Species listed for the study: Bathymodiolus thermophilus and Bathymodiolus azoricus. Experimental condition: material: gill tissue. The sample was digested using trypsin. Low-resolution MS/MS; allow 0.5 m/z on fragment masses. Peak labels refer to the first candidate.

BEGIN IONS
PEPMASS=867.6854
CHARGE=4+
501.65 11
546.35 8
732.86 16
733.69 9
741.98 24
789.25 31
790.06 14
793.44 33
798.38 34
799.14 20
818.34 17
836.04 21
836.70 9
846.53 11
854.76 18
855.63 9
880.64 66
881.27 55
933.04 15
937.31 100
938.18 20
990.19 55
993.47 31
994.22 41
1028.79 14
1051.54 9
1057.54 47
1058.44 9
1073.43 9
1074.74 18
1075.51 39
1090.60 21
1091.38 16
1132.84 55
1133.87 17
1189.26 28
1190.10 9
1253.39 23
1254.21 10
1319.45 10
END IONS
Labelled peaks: 880.64 is y15++ | 937.31 is y16++ | 993.47 is y17++ | 1132.84 is y19++ | 1189.26 is y20++ | 793.44 is y20+++ | 1253.39 is y22++ | 836.04 is y22+++ | 933.04 is y24+++ | 990.19 is y26+++ | 1057.54 is y28+++ | 1090.60 is y29+++ | 546.35 is b11++ | 1319.45 is b13 | 741.98 is b14++ | 798.38 is b15++ | 854.76 is b16++ | 818.34 is b8-NH3 | 1073.43 is b11-H2O
Possible identities:
- QAVSDGNYQGALDYLLPFVDNEDKFIAHTVK 0.90
Chemical formula: C157H235N39O50; Calculated mass: 3466.7045 Da; Explained intensity: 61%; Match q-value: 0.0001; Measured neutral mass: 3466.712 Da; Stretches of unproven order: Q1-A2, S4-D5, G6-N7, Y8-Q9, G10-A11, P17-K31